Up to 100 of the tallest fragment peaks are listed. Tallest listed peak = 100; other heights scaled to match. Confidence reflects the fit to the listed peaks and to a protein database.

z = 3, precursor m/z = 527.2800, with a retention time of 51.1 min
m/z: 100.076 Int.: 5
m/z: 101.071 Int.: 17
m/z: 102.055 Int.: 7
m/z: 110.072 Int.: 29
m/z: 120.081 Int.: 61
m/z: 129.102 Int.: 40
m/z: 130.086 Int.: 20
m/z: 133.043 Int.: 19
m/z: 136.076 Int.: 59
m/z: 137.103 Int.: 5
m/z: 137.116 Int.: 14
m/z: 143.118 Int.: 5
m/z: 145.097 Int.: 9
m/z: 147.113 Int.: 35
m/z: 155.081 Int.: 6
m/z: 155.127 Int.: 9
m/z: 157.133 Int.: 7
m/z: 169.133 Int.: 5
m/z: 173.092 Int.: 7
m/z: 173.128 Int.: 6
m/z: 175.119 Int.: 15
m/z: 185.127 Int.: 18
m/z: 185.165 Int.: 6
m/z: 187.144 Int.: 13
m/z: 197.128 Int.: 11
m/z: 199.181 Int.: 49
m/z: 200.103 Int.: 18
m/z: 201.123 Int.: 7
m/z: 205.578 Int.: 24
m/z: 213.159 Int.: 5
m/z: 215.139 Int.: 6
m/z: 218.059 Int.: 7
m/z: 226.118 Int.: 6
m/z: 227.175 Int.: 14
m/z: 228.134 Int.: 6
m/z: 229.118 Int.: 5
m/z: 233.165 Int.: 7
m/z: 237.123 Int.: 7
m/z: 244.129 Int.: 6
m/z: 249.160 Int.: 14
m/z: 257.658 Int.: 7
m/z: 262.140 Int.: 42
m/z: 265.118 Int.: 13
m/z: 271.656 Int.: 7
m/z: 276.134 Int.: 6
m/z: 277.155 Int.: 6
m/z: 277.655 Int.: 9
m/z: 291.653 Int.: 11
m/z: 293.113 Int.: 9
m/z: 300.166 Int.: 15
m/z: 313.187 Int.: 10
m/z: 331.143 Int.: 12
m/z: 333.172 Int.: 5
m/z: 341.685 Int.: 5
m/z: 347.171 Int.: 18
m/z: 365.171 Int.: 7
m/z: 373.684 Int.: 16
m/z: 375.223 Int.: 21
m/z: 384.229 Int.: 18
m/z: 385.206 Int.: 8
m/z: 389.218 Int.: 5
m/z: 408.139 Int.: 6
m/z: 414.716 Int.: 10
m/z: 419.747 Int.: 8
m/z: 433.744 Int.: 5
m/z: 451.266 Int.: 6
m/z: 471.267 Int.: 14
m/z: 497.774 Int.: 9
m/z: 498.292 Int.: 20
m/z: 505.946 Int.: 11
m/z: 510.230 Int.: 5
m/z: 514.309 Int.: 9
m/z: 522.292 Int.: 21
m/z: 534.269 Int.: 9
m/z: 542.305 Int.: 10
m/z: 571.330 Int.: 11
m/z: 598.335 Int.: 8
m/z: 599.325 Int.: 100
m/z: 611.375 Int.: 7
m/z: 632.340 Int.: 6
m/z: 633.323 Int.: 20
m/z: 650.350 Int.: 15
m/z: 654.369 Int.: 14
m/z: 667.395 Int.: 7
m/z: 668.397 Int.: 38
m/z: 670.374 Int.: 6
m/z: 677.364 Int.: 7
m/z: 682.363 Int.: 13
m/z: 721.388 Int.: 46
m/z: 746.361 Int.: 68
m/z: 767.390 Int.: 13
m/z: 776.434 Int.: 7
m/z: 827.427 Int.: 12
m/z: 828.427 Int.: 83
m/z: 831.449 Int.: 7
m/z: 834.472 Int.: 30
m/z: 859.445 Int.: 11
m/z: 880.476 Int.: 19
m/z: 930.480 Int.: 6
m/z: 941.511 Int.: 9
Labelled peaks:
147.113 y1 +K
262.140 y2 +D
375.223 y3 +I
522.292 y4 +F
650.350 y5 +Q
721.388 y6 +A
834.472 y7 +L
471.267 b4
542.305 b5 +A
271.656 b5^2
599.325 b6 +G
300.166 b6^2
746.361 b7 +M[+15.9949]
373.684 b7^2
859.445 b8 +L
930.480 b9 +A
129.102 y1-H2O
130.086 y1-NH3
244.129 y2-H2O
632.340 y5-H2O
633.323 y5-NH3
291.653 b6-NH3^2
682.363 b7-CH4SO
365.171 b7-NH3^2
514.309 a5
571.330 a6
831.449 a8
505.946 precursor-CH4SO^3
313.187 internal-LAQ
347.171 internal-AQF
389.218 internal-QFI
101.071 Q immonium
120.081 F immonium
Best match: SRINAGM[+15.9949]LAQFIDK
Estimated confidence: 0.99
Modified residues: oxidation on M7
Monoisotopic mass: 1578.8188 Da
Mass error: -0.4 ppm
Intensity explained: 47%
Bonds covered: 10 of 13
Protein's organism: Homo sapiens

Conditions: Sample species: Homo sapiens. Experimental condition: strain: HEK293; material: cells; method: SILAC labelling; fraction: 06. Enzymatic digestion was performed using trypsin. Ions fragmented via HCD.